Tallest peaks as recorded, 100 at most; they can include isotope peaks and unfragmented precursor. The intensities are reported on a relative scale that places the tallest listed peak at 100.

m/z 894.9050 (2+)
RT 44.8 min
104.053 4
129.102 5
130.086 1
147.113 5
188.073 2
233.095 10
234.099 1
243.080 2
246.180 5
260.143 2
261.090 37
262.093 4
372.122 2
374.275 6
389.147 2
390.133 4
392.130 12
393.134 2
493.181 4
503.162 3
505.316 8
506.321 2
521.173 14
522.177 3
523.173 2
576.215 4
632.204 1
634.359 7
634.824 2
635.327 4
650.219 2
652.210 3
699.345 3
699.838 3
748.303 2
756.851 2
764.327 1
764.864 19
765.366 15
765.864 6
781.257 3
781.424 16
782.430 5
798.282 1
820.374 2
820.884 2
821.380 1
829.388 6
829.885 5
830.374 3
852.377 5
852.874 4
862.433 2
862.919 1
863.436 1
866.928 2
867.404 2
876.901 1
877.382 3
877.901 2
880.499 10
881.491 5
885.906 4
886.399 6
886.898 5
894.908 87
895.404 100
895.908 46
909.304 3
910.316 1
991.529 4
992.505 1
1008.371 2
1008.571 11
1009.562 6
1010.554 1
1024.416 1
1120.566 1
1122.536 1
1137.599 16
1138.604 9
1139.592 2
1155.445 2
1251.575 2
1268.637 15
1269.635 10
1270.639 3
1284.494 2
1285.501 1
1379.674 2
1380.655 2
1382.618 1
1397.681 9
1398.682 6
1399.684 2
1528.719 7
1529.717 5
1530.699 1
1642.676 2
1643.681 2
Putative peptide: MEMEMEQVFEMKVK (confidence 99%)
Mods: none; Elemental formula: C76H125N17O24S4; Theoretical neutral mass: 1787.7966 Da; Matched intensity: 87%; Measured neutral mass: 1787.795 Da; Stretches of unproven order: none
Interpreted peaks: 147.113 (y1+); 246.180 (y2+); 374.275 (y3+); 505.316 (y4+); 634.359 (y5+); 781.424 (y6+); 880.499 (y7+); 1137.599 (y9+); 1268.637 (y10+); 634.824 (y10++); 1397.681 (y11+); 699.345 (y11++); 1528.719 (y12+); 764.864 (y12++); 829.388 (y13++); 261.090 (b2+); 392.130 (b3+); 521.173 (b4+); 652.210 (b5+); 781.257 (b6+); 909.304 (b7+); 1008.371 (b8+); 1155.445 (b9+); 1284.494 (b10+); 1642.676 (b13+); 129.102 (y1-H2O+); 130.086 (y1-NH3+); 991.529 (y8-NH3+); 1120.566 (y9-NH3+); 1379.674 (y11-H2O+); 1380.655 (y11-NH3+); 820.374 (y13-H2O++); 243.080 (b2-H2O+); 503.162 (b4-H2O+); 233.095 (a2+); 493.181 (a4+); 885.906 (prec-H2O++); 886.399 (prec-NH3++); 894.908 (prec++); 260.143 (internal-MK); 372.122 (internal-EME-H2O); 389.147 (internal-MEQ); 390.133 (internal-EME); 104.053 (imm M); 234.099 (a2+ 13C); 262.093 (b2+ 13C); 393.134 (b3+ 13C); 506.321 (y4+ 13C); 522.177 (b4+ 13C); 765.366 (y12++ 13C); 765.864 (y12++ 13C2); 782.430 (y6+ 13C); 829.885 (y13++ 13C); 886.898 (prec-NH3++ 13C); 895.404 (prec++ 13C); 895.908 (prec++ 13C2); 910.316 (b7+ 13C); 1138.604 (y9+ 13C); 1269.635 (y10+ 13C); 1270.639 (y10+ 13C2); 1285.501 (b10+ 13C); 1398.682 (y11+ 13C); 1399.684 (y11+ 13C2); 1529.717 (y12+ 13C); 1643.681 (b13+ 13C)

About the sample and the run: Experimental condition: run type: standard. Peptides were fragmented with HCD. The peptides are synthetic standards.